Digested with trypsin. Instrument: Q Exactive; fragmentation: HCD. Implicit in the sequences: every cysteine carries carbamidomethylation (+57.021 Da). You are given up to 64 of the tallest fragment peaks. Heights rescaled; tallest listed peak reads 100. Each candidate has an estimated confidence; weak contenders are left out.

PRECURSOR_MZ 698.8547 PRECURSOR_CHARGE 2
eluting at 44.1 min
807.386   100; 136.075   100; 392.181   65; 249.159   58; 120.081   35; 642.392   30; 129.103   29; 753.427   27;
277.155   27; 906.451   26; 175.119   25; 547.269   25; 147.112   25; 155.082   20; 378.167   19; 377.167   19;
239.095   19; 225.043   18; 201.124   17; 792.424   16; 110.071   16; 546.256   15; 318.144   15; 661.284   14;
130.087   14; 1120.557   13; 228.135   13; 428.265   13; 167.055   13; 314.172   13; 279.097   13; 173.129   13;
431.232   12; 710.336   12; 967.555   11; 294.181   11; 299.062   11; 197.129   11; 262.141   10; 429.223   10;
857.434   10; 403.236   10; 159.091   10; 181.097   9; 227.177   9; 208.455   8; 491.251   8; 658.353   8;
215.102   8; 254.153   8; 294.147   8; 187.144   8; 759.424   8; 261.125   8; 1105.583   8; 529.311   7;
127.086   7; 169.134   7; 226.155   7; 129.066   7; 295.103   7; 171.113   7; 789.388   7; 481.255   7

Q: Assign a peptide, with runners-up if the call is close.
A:
- LYN(deam)VVPYGIDDK	99%

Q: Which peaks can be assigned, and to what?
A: y1-18 at 129.103; y1-17 at 130.087; immonium Y at 136.075; y1 at 147.112; int VP-28 at 169.134; int GI at 171.113; int VP at 197.129; int N(deam)V at 215.102; a2 at 249.159; int PY at 261.125; y2 at 262.141; b2 at 277.155; int YN(deam) at 279.097; int N(deam)VV at 314.172; int PYG at 318.144; y3 at 377.167; int YN(deam)V at 378.167; b3 at 392.181; int PYGI at 431.232; b4 at 491.251; int PYGID at 546.256; y5 at 547.269; int PYGIDD at 661.284; y6 at 710.336; y7-18 at 789.388; y7 at 807.386; y8 at 906.451; y10 at 1120.557

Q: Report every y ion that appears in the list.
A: y1, y2, y3, y5, y6, y7, y8 and y10.

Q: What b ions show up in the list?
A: b2, b3 and b4.